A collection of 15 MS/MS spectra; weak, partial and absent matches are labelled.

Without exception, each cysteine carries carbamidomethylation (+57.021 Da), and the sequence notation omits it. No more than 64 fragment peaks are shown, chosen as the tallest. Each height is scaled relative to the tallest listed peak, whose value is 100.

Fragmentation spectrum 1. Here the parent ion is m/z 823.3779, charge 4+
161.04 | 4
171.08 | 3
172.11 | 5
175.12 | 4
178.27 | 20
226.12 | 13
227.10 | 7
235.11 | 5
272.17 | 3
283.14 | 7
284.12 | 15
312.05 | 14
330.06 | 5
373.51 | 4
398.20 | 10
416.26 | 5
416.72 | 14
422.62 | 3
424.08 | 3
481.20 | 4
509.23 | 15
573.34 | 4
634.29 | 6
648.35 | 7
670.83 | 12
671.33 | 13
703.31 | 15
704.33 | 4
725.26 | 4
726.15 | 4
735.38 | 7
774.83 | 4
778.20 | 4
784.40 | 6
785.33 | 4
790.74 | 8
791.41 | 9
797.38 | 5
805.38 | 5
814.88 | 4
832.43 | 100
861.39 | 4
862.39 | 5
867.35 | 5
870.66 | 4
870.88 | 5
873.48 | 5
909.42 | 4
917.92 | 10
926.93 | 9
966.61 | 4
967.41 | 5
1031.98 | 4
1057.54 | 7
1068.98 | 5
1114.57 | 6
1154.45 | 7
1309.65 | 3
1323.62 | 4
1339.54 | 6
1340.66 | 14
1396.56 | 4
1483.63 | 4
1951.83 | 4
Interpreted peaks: -
Plausible peptides: no confident match

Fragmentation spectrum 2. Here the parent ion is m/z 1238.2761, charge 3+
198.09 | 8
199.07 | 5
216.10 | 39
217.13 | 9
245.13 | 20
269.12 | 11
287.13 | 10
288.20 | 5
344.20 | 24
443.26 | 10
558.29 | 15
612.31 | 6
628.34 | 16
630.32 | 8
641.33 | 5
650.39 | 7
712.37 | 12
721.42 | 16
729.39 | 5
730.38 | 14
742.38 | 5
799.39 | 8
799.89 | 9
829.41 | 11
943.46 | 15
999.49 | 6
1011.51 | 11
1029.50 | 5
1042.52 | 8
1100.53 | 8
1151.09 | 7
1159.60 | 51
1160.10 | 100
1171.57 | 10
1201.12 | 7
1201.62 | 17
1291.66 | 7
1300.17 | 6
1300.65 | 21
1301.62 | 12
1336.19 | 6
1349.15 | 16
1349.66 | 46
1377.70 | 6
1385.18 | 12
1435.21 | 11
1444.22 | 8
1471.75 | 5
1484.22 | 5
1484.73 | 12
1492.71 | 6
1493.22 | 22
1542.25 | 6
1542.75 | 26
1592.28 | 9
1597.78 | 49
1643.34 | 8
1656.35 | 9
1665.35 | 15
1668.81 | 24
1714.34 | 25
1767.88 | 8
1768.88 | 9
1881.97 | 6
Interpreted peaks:
- y2, 288.20
- y5, 628.34
- y6, 742.38
- y7, 829.41
- y8, 943.46
- y9, 1042.52
- y10, 1171.57
- y14, 1597.78
- y14++, 799.39
- y15, 1668.81
- y16, 1767.88
- y21++, 1159.60
- y24++, 1349.15
- y26++, 1435.21
- y28++, 1542.25
- b2, 216.10
- b3, 287.13
- b6, 630.32
- b7, 729.39
- y21-NH3++, 1151.09
- y22-H3PO4++, 1201.12
- y24-H3PO4++, 1300.17
- b2-H2O, 198.09
- b2-NH3, 199.07
- b3-H2O, 269.12
- b6-H2O, 612.31
- b7-NH3, 712.37
- internal-PF-CO, 217.13
- internal-PF, 245.13
- internal-PFV, 344.20
- internal-PFVV, 443.26
- internal-PFVVD, 558.29
- internal-PPDKLV, 650.39
- y14++ 13C, 799.89
- y21++ 13C, 1160.10
- y22-H3PO4++ 13C, 1201.62
- y24++ 13C, 1349.66
- y16 13C, 1768.88
Plausible peptides:
#1 NTAPFVVDTAPTT(ph)PPDKLVAPSIEEVNSNPNELR	fairly confident
Modifications: phosphorylation on T13

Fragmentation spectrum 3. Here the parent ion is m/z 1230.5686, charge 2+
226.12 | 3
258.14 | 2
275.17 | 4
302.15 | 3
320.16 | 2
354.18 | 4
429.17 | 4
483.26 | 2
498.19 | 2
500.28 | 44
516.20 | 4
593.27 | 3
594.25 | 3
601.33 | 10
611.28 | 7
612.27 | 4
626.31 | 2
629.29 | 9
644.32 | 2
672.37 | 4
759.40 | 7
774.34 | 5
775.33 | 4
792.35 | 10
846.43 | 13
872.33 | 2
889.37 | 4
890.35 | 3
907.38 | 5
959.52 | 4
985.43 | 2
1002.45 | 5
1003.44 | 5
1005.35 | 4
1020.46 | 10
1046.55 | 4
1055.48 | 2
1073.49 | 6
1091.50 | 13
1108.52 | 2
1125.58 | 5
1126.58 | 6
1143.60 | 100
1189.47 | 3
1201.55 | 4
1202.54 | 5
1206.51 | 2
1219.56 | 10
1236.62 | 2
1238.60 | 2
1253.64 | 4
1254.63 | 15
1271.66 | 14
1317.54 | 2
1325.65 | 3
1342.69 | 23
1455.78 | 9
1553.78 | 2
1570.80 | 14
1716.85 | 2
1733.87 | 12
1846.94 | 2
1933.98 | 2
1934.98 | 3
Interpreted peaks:
- y2, 275.17
- y4, 500.28
- y5, 601.33
- y6, 672.37
- y7, 759.40
- y8, 846.43
- y9, 959.52
- y10, 1046.55
- y11, 1143.60
- y12, 1271.66
- y13, 1342.69
- y14, 1455.78
- y15, 1570.80
- y16, 1733.87
- y17, 1846.94
- y18, 1933.98
- b9, 1005.35
- b11, 1189.47
- b12, 1317.54
- y2-NH3, 258.14
- y4-NH3, 483.26
- y11-H2O, 1125.58
- y12-H2O, 1253.64
- y12-NH3, 1254.63
- y13-NH3, 1325.65
- y15-NH3, 1553.78
- y16-NH3, 1716.85
- b5-H3PO4, 429.17
- b6-H3PO4, 516.20
- b7-H3PO4, 629.29
- b8-H3PO4, 792.35
- b9-H3PO4, 907.38
- b10-H3PO4, 1020.46
- b11-H3PO4, 1091.50
- b12-H3PO4, 1219.56
- internal-QP, 226.12
- internal-PQQ, 354.18
- y11-H2O 13C, 1126.58
- y18 13C, 1934.98
Plausible peptides:
#1 SGS(ph)TNSLYDLAQPSLSSATPQQK	doubtful
#2 S(ph)GSTNSLYDLAQPSLSSATPQQK	doubtful
#3 SGST(ph)NSLYDLAQPSLSSATPQQK	doubtful
#4 SGSTNS(ph)LYDLAQPSLSSATPQQK	doubtful
Too few site-determining ions to place the modification firmly.

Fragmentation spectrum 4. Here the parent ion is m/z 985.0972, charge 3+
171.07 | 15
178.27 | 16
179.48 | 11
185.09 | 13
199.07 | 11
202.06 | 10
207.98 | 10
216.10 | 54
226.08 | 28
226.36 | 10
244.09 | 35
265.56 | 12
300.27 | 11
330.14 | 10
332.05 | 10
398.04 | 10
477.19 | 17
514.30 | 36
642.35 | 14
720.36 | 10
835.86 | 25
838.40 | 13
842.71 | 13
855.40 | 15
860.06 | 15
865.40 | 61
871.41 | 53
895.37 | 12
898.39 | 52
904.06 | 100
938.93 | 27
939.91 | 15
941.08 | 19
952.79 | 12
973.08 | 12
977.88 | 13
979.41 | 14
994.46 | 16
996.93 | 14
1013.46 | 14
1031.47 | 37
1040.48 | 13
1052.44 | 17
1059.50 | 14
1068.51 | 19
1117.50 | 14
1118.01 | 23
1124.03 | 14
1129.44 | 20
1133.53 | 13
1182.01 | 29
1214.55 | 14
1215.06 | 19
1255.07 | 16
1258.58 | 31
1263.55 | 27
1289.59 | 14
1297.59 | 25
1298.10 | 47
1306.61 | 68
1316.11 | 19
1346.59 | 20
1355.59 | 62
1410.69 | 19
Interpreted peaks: -
Plausible peptides: unknown

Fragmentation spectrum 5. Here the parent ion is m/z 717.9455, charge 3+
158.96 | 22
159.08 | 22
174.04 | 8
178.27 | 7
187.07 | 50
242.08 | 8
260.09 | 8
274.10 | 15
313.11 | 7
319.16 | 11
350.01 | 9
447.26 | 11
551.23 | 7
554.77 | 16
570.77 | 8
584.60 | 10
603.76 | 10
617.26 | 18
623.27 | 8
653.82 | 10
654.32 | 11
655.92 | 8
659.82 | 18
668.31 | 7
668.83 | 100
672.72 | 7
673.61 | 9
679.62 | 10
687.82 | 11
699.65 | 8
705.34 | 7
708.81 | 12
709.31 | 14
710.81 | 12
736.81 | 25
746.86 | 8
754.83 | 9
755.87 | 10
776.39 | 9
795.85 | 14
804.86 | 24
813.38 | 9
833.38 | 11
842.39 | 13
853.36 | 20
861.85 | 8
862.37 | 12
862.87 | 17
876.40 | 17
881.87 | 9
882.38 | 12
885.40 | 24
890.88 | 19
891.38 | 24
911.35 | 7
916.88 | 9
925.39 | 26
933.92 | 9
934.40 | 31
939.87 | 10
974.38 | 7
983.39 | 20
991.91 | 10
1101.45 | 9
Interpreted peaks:
- y3, 319.16
- y4, 447.26
- y7, 776.39
- y10, 1101.45
- y10++, 551.23
- y16++, 911.35
- y17++, 939.87
- y18++, 983.39
- y18+++, 655.92
- b2, 187.07
- b3, 274.10
- y11-H3PO4++, 570.77
- y13-H3PO4++, 710.81
- y15-H3PO4++, 804.86
- y16-H3PO4++, 862.37
- y17-H3PO4++, 890.88
- y18-H3PO4++, 934.40
- y18-H2O++, 974.38
- y19-H3PO4++, 991.91
- b4-H2O, 313.11
- a2, 159.08
- internal-DSG-H2O, 242.08
- internal-DSG, 260.09
- y16-H3PO4++ 13C, 862.87
- y17-H3PO4++ 13C, 891.38
Plausible peptides:
#1 ADSGDTSS(ph)IHS(ph)SANNTKGDK	tentative
#2 ADSGDTSS(ph)IHSS(ph)ANNTKGDK	doubtful
#3 ADSGDTS(ph)SIHS(ph)SANNTKGDK	doubtful
Too few site-determining ions to place the modification firmly.

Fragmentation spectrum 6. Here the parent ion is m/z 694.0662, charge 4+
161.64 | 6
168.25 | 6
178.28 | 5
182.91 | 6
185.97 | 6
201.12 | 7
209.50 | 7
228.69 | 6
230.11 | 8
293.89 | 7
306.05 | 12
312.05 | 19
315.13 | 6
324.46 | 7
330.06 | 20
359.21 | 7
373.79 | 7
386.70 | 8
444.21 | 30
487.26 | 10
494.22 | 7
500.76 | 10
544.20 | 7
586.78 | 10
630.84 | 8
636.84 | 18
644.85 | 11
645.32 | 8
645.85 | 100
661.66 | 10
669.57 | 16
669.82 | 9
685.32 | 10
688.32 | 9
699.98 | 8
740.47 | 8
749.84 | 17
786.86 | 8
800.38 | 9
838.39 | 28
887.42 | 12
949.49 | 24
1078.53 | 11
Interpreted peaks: -
Plausible peptides: no peptide assigned

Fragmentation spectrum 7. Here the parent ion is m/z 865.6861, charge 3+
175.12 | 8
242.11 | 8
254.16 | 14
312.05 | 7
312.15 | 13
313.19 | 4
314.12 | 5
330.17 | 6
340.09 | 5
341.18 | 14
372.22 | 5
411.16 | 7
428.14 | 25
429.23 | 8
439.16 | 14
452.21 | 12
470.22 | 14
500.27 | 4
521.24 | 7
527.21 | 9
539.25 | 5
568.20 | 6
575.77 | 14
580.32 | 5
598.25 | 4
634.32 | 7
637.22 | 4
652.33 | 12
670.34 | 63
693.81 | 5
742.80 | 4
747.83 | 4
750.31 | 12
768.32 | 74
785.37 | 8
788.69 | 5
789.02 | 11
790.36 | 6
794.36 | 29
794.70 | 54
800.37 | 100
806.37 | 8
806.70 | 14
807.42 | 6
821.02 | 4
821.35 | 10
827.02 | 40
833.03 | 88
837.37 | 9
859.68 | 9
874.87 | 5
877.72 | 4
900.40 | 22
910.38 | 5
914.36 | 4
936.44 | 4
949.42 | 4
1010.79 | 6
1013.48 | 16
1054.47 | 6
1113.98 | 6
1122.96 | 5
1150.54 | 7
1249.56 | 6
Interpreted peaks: -
Plausible peptides: no reliable match

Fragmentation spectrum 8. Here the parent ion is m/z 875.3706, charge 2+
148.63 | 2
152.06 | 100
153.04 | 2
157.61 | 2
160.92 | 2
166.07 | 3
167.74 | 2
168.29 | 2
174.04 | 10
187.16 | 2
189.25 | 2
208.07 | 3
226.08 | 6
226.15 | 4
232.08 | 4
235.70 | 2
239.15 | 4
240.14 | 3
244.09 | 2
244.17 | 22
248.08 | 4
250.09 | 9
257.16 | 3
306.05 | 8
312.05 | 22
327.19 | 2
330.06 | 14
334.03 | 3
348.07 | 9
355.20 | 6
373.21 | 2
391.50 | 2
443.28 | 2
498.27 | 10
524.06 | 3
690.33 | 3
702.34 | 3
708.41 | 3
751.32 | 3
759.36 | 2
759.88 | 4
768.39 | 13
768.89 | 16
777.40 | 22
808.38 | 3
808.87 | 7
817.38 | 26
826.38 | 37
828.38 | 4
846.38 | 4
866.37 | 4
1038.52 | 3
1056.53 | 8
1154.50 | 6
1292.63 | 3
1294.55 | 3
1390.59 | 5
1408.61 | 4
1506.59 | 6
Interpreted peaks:
- y2, 244.17
- y3, 373.21
- y6, 690.33
- y10, 1154.50
- b2, 257.16
- b13, 1506.59
- y2-H2O, 226.15
- y3-H2O, 355.20
- y7-H2O, 759.36
- y8-H3PO4, 846.38
- y10-H3PO4, 1056.53
- y12-H3PO4, 1294.55
- b2-H2O, 239.15
- b2-NH3, 240.14
- b5-H3PO4, 498.27
- b7-H3PO4, 708.41
- b13-H3PO4, 1408.61
- precursor-H3PO4++, 826.38
- precursor-H2O++, 866.37
Plausible peptides:
#1 KQTAS(ph)PLS(ph)SSTEEPK	tentative
#2 KQTAS(ph)PLSS(ph)STEEPK	doubtful
Too few site-determining ions to place the modification firmly.

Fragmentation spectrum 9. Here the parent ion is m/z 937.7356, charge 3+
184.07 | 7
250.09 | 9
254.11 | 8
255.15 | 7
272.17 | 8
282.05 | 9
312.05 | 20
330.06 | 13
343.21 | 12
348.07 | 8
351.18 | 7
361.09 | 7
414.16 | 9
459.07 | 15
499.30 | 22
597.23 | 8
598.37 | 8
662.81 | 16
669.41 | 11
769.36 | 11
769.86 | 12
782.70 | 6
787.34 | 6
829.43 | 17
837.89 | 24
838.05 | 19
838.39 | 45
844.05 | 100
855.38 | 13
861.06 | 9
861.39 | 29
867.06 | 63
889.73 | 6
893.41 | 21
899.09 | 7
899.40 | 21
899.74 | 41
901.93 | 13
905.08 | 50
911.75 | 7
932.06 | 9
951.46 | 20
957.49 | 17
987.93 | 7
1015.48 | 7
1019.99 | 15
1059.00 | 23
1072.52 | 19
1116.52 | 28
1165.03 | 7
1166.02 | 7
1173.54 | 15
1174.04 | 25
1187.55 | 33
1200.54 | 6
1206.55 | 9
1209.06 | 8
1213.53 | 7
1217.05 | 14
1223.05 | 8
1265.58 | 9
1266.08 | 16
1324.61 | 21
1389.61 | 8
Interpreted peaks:
- y2, 272.17
- y3, 343.21
- y5, 499.30
- y6, 598.37
- y7, 669.41
- y8, 829.43
- y9, 957.49
- y10, 1072.52
- y11, 1187.55
- y12, 1324.61
- y12++, 662.81
- y14++, 769.36
- y15++, 837.89
- y16++, 901.93
- y17++, 951.46
- y18++, 1015.48
- y19++, 1059.00
- y20++, 1116.52
- y21++, 1173.54
- y22++, 1217.05
- y23++, 1265.58
- y23+++, 844.05
- b3, 282.05
- y2-NH3, 255.15
- y16-NH3++, 893.41
- y21-NH3++, 1165.03
- b3-H3PO4, 184.07
- b4-H2O, 361.09
- b7-H3PO4, 597.23
- b14-H3PO4, 1389.61
- precursor-H3PO4+++, 905.08
- precursor-NH3+++, 932.06
- internal-HNV, 351.18
- internal-PSND, 414.16
- y14++ 13C, 769.86
- y15++ 13C, 838.39
- y21++ 13C, 1174.04
- y23++ 13C, 1266.08
Plausible peptides:
#1 GGS(ph)PSNDSQVQHNVHDDQCAVGVAPR	confident
Modifications: phosphorylation on S3

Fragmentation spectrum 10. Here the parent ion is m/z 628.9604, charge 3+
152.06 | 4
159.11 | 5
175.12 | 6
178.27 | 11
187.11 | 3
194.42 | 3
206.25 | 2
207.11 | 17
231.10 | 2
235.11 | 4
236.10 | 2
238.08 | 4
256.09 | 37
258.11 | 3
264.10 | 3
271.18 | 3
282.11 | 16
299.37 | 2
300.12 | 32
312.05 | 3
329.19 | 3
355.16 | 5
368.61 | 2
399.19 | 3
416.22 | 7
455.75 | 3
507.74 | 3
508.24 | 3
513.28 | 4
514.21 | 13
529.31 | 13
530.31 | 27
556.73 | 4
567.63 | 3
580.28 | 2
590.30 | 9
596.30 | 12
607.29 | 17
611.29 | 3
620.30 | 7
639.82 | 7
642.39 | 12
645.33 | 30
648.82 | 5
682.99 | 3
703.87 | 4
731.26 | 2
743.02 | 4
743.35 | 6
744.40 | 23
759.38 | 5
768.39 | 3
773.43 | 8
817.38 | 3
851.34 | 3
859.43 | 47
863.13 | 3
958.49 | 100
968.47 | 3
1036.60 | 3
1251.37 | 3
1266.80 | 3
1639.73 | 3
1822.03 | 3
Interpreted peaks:
- y1, 175.12
- y3, 329.19
- y4, 416.22
- y5, 529.31
- y6, 642.39
- y7, 773.43
- y8++, 455.75
- y13+++, 508.24
- b2, 235.11
- b9++, 556.73
- y12-H3PO4++, 648.82
- y14-NH3++, 817.38
- b9-H3PO4++, 507.74
- a2, 207.11
- precursor-H3PO4+++, 596.30
Plausible peptides:
#1 SFQKS(ph)STEHMLISPGR	tentative
#2 SFQKSS(ph)TEHMLISPGR	doubtful
#3 SFQKSST(ph)EHMLISPGR	doubtful
Too few site-determining ions to place the modification firmly.

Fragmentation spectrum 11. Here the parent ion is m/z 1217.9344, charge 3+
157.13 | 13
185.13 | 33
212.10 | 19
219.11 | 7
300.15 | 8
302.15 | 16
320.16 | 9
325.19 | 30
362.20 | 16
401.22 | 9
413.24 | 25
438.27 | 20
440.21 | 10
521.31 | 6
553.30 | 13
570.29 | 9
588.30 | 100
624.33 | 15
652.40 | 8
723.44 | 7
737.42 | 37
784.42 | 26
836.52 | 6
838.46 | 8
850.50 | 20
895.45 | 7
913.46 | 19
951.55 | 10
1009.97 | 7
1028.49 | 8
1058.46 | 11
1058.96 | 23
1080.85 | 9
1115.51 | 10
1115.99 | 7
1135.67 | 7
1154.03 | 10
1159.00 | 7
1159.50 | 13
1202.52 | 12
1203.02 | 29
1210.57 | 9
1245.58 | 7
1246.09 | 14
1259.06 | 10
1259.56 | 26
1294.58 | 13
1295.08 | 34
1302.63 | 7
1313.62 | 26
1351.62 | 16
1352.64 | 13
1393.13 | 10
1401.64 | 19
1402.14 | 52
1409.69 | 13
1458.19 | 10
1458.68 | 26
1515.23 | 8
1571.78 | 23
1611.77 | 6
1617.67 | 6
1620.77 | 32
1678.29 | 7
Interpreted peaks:
- y4, 362.20
- y6, 588.30
- y8, 784.42
- y9, 913.46
- y10, 1028.49
- y13, 1313.62
- y15, 1617.67
- y20++, 1058.46
- y22++, 1159.00
- y23++, 1202.52
- y24++, 1259.06
- y25++, 1294.58
- y27++, 1401.64
- y28++, 1458.19
- b2, 185.13
- b4, 413.24
- b6, 624.33
- b7, 737.42
- b8, 850.50
- b9, 951.55
- b11, 1135.67
- y6-H2O, 570.29
- y9-H2O, 895.45
- y25-H3PO4++, 1245.58
- y27-H3PO4++, 1352.64
- y27-NH3++, 1393.13
- y31-NH3++, 1611.77
- a2, 157.13
- internal-PN, 212.10
- internal-ALD, 300.15
- internal-PNL, 325.19
- internal-PNLI, 438.27
- internal-LDPN, 440.21
- internal-PNLITL, 652.40
- y20++ 13C, 1058.96
- y22++ 13C, 1159.50
- y23++ 13C, 1203.02
- y25-H3PO4++ 13C, 1246.09
- y24++ 13C, 1259.56
- y25++ 13C, 1295.08
- y27++ 13C, 1402.14
- y28++ 13C, 1458.68
Plausible peptides:
#1 LALDPNLITLALSSNPNSSLHS(ph)PTSDEPVPESAGK	fairly confident
Modifications: phosphorylation on S22

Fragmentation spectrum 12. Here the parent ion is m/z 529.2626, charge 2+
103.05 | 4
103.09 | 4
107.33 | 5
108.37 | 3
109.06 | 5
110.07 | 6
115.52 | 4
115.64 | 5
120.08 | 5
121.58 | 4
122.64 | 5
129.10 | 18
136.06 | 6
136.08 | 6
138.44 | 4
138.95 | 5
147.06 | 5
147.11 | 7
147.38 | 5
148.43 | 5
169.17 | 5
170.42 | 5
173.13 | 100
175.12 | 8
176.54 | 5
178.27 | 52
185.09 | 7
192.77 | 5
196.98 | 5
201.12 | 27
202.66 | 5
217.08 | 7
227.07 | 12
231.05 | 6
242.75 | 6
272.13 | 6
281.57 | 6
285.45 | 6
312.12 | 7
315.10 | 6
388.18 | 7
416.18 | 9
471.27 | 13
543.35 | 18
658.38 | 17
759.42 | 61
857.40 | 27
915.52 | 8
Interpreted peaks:
- y1, 147.11
- y7, 857.40
- b2, 201.12
- y1-H2O, 129.10
- y5-H3PO4, 543.35
- y6-H3PO4, 658.38
- y7-H3PO4, 759.42
- a2, 173.13
- internal-TD, 217.08
Plausible peptides:
#1 SLTDTLS(ph)IK	tentative
#2 SLTDT(ph)LSIK	doubtful
Too few site-determining ions to place the modification firmly.

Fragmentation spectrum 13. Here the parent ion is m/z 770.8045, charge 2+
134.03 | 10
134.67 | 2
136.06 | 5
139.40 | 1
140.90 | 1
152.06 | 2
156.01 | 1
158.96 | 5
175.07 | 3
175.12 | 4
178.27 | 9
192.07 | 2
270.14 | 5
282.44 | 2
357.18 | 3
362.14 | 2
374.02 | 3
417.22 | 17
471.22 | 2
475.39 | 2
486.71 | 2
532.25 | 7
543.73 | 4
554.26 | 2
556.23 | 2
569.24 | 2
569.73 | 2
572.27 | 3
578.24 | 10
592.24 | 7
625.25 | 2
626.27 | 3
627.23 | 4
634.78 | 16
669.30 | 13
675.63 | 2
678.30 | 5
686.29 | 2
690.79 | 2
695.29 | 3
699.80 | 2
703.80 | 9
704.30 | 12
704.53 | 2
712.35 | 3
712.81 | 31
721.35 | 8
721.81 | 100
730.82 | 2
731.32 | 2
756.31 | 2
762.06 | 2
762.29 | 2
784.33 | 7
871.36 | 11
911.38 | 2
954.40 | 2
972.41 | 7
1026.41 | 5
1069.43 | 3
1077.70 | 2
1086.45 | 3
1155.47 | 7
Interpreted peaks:
- y1, 175.12
- y4, 417.22
- y5, 532.25
- y6, 669.30
- y7, 784.33
- y8, 871.36
- y9, 972.41
- y9++, 486.71
- y10, 1086.45
- y10++, 543.73
- y11++, 627.23
- b2, 175.07
- y9-H2O, 954.40
- y10-NH3, 1069.43
- y11-H3PO4, 1155.47
- y11-H3PO4++, 578.24
- y13-H3PO4++, 678.30
- b3-H2O, 270.14
- b4-H3PO4, 357.18
- b5-H3PO4, 471.22
- b6-H3PO4, 572.27
- b9-H3PO4, 911.38
- b10-H3PO4, 1026.41
- precursor-H3PO4++, 721.81
- precursor-NH3++, 762.29
Plausible peptides:
#1 SSIS(ph)NTSDHDGANR	confident
Modifications: phosphorylation on S4

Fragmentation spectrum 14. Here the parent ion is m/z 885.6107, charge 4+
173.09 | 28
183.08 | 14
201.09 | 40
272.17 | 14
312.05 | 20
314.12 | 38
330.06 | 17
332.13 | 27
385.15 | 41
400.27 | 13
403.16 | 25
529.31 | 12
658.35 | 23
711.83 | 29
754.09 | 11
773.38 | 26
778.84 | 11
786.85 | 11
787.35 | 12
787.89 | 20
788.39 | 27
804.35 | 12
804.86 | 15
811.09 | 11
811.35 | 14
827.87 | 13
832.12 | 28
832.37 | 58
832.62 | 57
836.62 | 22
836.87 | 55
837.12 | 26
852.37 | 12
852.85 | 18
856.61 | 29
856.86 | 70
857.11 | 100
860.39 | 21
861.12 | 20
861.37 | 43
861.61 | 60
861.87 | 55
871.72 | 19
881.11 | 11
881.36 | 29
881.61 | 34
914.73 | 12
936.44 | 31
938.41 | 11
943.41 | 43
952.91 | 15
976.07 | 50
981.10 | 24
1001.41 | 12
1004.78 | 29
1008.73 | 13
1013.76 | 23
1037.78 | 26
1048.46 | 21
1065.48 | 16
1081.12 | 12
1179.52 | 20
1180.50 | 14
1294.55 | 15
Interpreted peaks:
- y2, 272.17
- y3, 400.27
- y4, 529.31
- y5, 658.35
- y6, 773.38
- y7, 936.44
- y8, 1065.48
- y9, 1179.52
- y10, 1294.55
- y11++, 711.83
- y24+++, 1008.73
- b2, 201.09
- b3, 332.13
- b4, 403.16
- y8-NH3, 1048.46
- y14-H3PO4++, 860.39
- y16-H3PO4++, 1001.41
- b2-H2O, 183.08
- b3-H2O, 314.12
- b4-H2O, 385.15
- a2, 173.09
- precursor-H3PO4++++, 861.12
- precursor-H2O++++, 881.11
- precursor-NH3++++, 881.36
- precursor-H3PO4++++ 13C, 861.37
- precursor-H3PO4++++ 13C2, 861.61
- precursor-H3PO4++++ 13C3, 861.87
- precursor-NH3++++ 13C, 881.61
- y9 13C, 1180.50
Plausible peptides:
#1 EAMAISEHNVKDDS(ph)DLS(ph)DKDNEYDEEKPR	fairly confident
#2 EAMAIS(ph)EHNVKDDSDLS(ph)DKDNEYDEEKPR	doubtful
Too few site-determining ions to place the modification firmly.
Modifications: phosphorylation on S14 and phosphorylation on S17

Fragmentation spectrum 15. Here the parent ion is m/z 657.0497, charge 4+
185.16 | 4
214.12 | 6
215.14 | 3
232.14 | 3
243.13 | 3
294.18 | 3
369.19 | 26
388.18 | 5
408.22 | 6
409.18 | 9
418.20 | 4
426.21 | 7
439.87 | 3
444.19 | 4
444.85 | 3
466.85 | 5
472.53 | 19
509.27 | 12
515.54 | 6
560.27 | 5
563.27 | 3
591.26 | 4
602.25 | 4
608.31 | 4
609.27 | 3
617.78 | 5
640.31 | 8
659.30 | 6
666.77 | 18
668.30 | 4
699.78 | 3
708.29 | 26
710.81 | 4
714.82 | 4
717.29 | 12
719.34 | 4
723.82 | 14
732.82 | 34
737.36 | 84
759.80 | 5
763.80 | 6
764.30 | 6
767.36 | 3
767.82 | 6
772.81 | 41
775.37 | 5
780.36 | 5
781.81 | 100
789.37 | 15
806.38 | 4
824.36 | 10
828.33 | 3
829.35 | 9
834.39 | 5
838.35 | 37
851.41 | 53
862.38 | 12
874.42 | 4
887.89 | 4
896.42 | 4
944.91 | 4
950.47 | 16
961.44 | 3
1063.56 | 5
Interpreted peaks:
- y2, 294.18
- y3, 408.22
- y4, 509.27
- y5, 640.31
- y6, 737.36
- y6++, 369.19
- y7, 851.41
- y7++, 426.21
- y8, 950.47
- y9, 1063.56
- b10++, 602.25
- b11++, 666.77
- b11+++, 444.85
- b12++, 717.29
- b13++, 781.81
- b14++, 838.35
- b15++, 887.89
- b16++, 944.91
- y7-NH3, 834.39
- b7-H2O, 789.37
- b11-H3PO4++, 617.78
- b12-H3PO4++, 668.30
- b12-H2O++, 708.29
- b13-H3PO4++, 732.82
- b13-H2O++, 772.81
- b14-H2O++, 829.35
- internal-VN, 214.12
- internal-EI-CO, 215.14
- internal-EI, 243.13
- internal-NPMT, 444.19
- internal-PMTNF, 591.26
Plausible peptides:
#1 RTSHSTHT(ph)TNETEIVNPMTNFK	doubtful
#2 RTSHSTHTT(ph)NETEIVNPMTNFK	doubtful
#3 RTSHS(ph)THTTNETEIVNPMTNFK	doubtful
#4 RTS(ph)HSTHTTNETEIVNPMTNFK	doubtful
Too few site-determining ions to place the modification firmly.

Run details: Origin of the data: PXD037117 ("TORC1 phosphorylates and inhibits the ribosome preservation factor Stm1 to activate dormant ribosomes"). Species in the dataset: Saccharomyces cerevisiae and Homo sapiens. The study asks how TORC1 controls dormant ribosomes held by the preservation factor Stm1 under rapamycin or nitrogen starvation, and whether TORC1 phosphorylates Stm1 on re-feeding; the mammalian ortholog SERBP1 is also studied. These spectra were measured on Orbitrap Fusion Lumos.